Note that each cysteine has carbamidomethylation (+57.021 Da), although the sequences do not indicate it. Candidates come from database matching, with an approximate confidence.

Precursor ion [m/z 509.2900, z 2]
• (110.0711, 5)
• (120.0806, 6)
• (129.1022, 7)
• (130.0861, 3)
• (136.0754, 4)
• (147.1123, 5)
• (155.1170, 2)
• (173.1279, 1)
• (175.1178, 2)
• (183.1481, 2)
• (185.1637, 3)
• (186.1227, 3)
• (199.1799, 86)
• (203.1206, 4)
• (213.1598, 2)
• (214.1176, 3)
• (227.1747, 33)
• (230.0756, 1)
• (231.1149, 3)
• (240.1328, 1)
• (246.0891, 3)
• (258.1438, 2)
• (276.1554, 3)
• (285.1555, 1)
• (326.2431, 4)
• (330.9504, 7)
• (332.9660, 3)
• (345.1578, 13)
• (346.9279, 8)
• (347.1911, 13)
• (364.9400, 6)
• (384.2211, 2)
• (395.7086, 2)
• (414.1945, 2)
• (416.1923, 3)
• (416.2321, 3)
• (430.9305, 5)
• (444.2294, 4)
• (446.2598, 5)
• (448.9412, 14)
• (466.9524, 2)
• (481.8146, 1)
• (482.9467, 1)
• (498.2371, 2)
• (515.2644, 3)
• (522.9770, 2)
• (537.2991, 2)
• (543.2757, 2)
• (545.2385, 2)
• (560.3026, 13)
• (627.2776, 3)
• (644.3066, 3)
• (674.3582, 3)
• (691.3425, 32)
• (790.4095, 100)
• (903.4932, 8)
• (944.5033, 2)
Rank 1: LIVMNVAEK picked at isotope +1
Estimated confidence: strong, 90%
Molecular formula: C45H81N11O13S
Calculated monoisotopic mass: 1015.5736 Da
From protein: Interleukin-1 receptor type 1 (IL1R1, P14778)
Location: 181-189
Organism: Homo sapiens
Observed mass: 1016.565 Da (M+1 peak)
Order not fixed by the main ion series: none
Annotation:
y1 147.1123
y2 276.1554
y3 347.1911
y4 446.2598
y5 560.3026
y6 691.3425
y7 790.4095
y7²⁺ 395.7086
y8 903.4932
b2 227.1747
b3 326.2431
y1-H2O 129.1022
y1-NH3 130.0861
y2-H2O 258.1438
y5-NH3 543.2757
a2 199.1799
int(IV-CO) 185.1637
int(NV-CO) 186.1227
int(VM-CO) 203.1206
int(IV) 213.1598
int(NV) 214.1176
int(VM) 231.1149
int(MN) 246.0891
int(NVA) 285.1555
int(VMN) 345.1578
int(NVAE) 414.1945
int(MNVA) 416.1923
int(VMNV) 444.2294

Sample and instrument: Derived from Homo sapiens. Enzyme used for proteolysis: trypsin. Ions fragmented via HCD.